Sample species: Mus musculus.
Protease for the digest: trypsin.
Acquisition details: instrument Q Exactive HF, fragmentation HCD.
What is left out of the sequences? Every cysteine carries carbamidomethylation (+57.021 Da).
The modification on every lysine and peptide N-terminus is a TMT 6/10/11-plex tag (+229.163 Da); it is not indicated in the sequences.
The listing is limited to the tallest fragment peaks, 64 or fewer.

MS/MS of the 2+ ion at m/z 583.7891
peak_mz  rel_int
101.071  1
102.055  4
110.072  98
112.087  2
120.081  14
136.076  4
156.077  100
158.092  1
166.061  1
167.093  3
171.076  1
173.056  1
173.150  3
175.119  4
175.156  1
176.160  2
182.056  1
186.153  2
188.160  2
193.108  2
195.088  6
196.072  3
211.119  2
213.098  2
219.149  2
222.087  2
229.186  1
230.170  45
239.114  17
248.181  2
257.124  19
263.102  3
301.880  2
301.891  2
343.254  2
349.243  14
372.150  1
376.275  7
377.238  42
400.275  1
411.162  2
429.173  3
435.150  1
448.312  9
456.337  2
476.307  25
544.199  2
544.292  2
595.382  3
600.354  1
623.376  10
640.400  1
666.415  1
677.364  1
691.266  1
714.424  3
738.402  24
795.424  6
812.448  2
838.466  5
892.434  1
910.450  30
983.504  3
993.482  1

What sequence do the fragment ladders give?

A neutral mass of 1165.564 Da follows from the precursor at m/z 583.7891 with charge 2+.

The y series goes from the C-terminus, and its starting value is water plus a proton (19.018):
y1 156.077: +137.059 = H
y2 257.124: +101.047 = T
y3 372.150: +115.026 = D
y4 429.173: +57.023 = G
y5 544.199: +115.026 = D
y6 691.266: +147.067 = F
Gap from the last y ion to MH+: 475.30 = maybe F + V, after taking off the terminal +229.16; order not shown

Here is the b series, read from the N-terminus and starting from a proton (1.007):
b1 377.238: +376.231 = F with the terminal +229.16
b2 476.307: +99.069 = V
b3 623.376: +147.069 = F
b4 738.402: +115.026 = D
b5 795.424: +57.022 = G
b6 910.450: +115.026 = D
End of the b ladder to MH+ - H2O: 238.11 = maybe H + T; order not shown

The peptide FVFDGDTH is the match, with a theoretical mass of 1165.561 Da.

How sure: 99%
Peak annotations: y1 at 156.08, imm H at 110.07, intact tag at 230.17, b1 at 377.24, b6 at 910.45, b2 at 476.31, b4 at 738.40, y2 at 257.12, y2-18 at 239.11, a1 at 349.24, imm F at 120.08, b3 at 623.38, a2 at 448.31, b5 at 795.42, y4 at 429.17, a3 at 595.38, FD internal at 263.10, y4-18 at 411.16, y5 at 544.20, b7-18 at 993.48, y6 at 691.27, DG internal at 173.06, b6-18 at 892.43, y3 at 372.15, FDGD internal at 435.15